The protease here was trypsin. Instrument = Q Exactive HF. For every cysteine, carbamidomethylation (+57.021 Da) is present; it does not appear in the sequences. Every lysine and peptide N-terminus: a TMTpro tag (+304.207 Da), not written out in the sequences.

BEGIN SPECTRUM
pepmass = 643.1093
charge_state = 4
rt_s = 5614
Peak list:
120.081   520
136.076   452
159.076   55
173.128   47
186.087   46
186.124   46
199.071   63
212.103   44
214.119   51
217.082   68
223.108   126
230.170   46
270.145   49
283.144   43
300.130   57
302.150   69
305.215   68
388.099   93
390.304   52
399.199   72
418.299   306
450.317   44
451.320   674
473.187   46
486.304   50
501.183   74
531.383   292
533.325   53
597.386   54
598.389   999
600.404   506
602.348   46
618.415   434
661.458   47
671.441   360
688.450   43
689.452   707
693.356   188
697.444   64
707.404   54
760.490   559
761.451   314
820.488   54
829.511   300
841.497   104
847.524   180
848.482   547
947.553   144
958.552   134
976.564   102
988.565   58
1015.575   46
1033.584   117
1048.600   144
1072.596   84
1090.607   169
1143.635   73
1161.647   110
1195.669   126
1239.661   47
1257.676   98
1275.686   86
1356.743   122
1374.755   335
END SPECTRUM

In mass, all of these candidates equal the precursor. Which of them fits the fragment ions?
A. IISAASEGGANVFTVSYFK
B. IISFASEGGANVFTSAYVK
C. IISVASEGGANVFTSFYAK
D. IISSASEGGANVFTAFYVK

Best fit: A

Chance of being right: 0.99
Ions assigned: 451.320 = y1; 598.389 = y2; 761.451 = y3; 848.482 = y4; 947.553 = y5; 1048.600 = y6; 1195.669 = y7; 418.299 = b1; 531.383 = b2; 618.415 = b3; 689.452 = b4; 760.490 = b5; 847.524 = b6; 976.564 = b7; 1033.584 = b8; 1090.607 = b9; 1161.647 = b10; 1275.686 = b11; 1374.755 = b12; 600.404 = b3-H2O; 671.441 = b4-H2O; 829.511 = b6-H2O; 958.552 = b7-H2O; 1015.575 = b8-H2O; 1072.596 = b9-H2O; 1143.635 = b10-H2O; 1257.676 = b11-H2O; 1356.743 = b12-H2O; 390.304 = a1; 661.458 = a4; 159.076 = internal-SA; 186.087 = internal-AN; 186.124 = internal-NV-CO; 199.071 = internal-SE-H2O; 214.119 = internal-NV; 217.082 = internal-SE; 300.130 = internal-GGAN; 120.081 = Imm-F; 136.076 = Imm-Y; 305.215 = intact tag